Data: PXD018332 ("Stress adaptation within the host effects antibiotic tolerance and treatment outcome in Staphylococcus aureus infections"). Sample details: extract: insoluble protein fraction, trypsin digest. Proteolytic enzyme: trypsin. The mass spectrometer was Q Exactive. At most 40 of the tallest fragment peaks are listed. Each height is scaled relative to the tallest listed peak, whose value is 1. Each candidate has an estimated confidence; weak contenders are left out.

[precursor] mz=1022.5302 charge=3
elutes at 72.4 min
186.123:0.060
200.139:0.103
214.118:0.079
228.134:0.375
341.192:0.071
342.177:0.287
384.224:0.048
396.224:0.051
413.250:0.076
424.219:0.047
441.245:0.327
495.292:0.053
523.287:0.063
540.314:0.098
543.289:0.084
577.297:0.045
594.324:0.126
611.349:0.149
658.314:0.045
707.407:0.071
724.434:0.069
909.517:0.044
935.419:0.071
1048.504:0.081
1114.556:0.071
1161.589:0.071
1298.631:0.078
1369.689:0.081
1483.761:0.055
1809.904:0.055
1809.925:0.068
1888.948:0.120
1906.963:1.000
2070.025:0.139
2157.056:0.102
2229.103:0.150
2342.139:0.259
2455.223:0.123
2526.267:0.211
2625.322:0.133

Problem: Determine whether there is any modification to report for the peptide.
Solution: Modifications to report: none.

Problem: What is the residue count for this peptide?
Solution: Its length is 28 residues.

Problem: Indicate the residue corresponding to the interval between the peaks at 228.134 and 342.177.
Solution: The separation is 114.043, consistent with asparagine (N) at residue mass 114.043.

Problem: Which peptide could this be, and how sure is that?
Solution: NLNVVAINASYPPETIAHLINYDTTHGK, confident, 99%

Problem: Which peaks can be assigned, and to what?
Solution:
186.123 y2-H2O
200.139 a2
214.118 NV internal
228.134 b2
341.192 y3
342.177 b3
384.224 NVVA internal
413.250 a4
424.219 b4-NH3
441.245 b4
523.287 b5-NH3
540.314 b5
543.289 y5
594.324 b6-NH3
611.349 b6
658.314 y6
707.407 b7-NH3
724.434 b7
909.517 b9
935.419 y8
1048.504 y9
1114.556 y20^2+
1161.589 y10
1369.689 y12
1809.904 y16
1888.948 y17-H2O
1906.963 y17
2070.025 y18
2157.056 y19
2342.139 y21
2455.223 y22
2526.267 y23
2625.322 y24